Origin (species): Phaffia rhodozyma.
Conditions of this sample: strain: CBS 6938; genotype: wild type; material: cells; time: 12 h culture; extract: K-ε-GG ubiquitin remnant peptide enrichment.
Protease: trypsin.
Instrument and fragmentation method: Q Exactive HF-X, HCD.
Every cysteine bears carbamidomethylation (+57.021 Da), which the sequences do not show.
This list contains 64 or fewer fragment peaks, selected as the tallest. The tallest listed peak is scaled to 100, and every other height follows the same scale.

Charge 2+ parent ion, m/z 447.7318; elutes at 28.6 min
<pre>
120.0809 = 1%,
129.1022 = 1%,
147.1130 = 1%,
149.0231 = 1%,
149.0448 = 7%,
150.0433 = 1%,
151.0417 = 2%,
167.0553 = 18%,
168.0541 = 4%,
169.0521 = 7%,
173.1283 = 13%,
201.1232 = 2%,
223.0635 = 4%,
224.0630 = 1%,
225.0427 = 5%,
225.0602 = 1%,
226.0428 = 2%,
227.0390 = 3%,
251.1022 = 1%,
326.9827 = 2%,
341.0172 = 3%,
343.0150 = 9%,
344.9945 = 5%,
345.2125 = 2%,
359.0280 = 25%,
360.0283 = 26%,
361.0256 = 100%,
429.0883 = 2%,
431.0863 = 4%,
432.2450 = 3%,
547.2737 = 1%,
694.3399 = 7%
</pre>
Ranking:
#1 TVFDSPTK, 0.90
PTMs: none
Molecular formula: C40H63N9O14
Monoisotopic mass: 893.4494 Da
Precursor mass error: -0.4 ppm
Bond coverage: 5 of 7
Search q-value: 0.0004
From protein: Eukaryotic translation initiation factor 4E (A0A0F7SI21)
Position in protein: 63-70
Observed mass: 893.449 Da
Stretches of unproven order: T1-V2, P6-T7
Labelled peaks:
- immonium F, 120.0809
- y1-H2O, 129.1022
- y1, 147.1130
- a2, 173.1283
- b2, 201.1232
- y3, 345.2125
- y4, 432.2450
- y5, 547.2737
- y6, 694.3399